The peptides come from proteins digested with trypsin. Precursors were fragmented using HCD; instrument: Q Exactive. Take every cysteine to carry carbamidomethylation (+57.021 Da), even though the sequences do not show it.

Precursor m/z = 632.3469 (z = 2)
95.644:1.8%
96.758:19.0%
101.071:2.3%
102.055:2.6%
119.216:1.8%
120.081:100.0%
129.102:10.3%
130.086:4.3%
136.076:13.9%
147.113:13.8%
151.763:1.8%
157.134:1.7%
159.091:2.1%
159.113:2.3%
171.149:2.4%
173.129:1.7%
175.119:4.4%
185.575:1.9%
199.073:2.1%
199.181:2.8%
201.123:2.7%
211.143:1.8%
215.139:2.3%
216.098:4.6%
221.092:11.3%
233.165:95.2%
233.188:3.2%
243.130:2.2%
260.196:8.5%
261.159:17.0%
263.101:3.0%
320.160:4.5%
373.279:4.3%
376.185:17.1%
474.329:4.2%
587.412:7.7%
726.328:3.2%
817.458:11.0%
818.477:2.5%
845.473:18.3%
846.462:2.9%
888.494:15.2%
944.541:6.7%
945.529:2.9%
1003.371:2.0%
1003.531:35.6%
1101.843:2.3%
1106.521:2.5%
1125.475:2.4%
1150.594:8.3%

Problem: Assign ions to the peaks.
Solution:
imm. F: 120.081
a2: 233.165
y9: 1003.531
b3: 376.185
b2: 261.159
y8: 888.494
y1: 147.113
y7: 817.458
y1-H2O: 129.102
y2: 260.196
y10: 1150.594
y5: 587.412
y3: 373.279
y1-NH3: 130.086
y4: 474.329
int FD: 263.101
int LT: 215.139

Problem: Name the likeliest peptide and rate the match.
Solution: LFDADDLTLLK (secure, 99%)